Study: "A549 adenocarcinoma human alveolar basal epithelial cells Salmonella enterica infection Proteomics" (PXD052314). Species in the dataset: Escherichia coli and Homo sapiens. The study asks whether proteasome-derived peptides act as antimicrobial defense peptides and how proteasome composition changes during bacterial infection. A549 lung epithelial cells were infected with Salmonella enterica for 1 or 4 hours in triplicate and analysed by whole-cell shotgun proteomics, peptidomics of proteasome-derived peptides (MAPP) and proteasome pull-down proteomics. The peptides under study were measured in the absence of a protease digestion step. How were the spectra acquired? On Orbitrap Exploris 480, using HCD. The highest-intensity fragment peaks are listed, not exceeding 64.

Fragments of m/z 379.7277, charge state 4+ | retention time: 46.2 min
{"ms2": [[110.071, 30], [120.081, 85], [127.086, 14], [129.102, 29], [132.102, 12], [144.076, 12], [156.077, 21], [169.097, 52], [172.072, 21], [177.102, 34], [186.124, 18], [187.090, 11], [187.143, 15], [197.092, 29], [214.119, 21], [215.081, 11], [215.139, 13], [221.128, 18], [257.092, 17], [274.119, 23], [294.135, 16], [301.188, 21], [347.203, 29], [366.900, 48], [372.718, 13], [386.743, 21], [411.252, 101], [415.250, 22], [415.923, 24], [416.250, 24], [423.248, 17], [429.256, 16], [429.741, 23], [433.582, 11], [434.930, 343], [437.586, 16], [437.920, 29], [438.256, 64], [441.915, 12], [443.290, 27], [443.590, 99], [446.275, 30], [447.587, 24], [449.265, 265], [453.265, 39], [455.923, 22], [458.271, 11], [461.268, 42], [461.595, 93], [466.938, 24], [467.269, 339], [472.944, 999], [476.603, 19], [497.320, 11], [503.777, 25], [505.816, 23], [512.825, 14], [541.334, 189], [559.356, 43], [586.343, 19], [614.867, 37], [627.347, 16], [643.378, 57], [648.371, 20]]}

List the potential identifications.
VNGFGRIGRLVTRA
Est. probability: 0.99

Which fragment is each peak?
347.203	y3
446.275	y4
559.356	y5
386.743	y7^2
443.290	y8^2
366.900	y10^3
415.923	y11^3
434.930	y12^3
472.944	y13^3
214.119	b2
512.825	y9-NH3^2
541.334	y10-NH3^2
614.867	y11-NH3^2
643.378	y12-NH3^2
197.092	b2-NH3
186.124	a2
144.076	int(NG-CO)
172.072	int(NG)
120.081	F immonium

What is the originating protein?
Glyceraldehyde-3-phosphate dehydrogenase (GAPDH, P04406, Homo sapiens), residues 8 to 21.

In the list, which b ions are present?
b2.

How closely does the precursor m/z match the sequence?
The m/z should be 379.7271 in theory, so the error is +1.5 ppm.

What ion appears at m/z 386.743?
m/z 386.743 is assigned as y7^2, that is, the last 7 residues (GRLVTRA), charge 2+.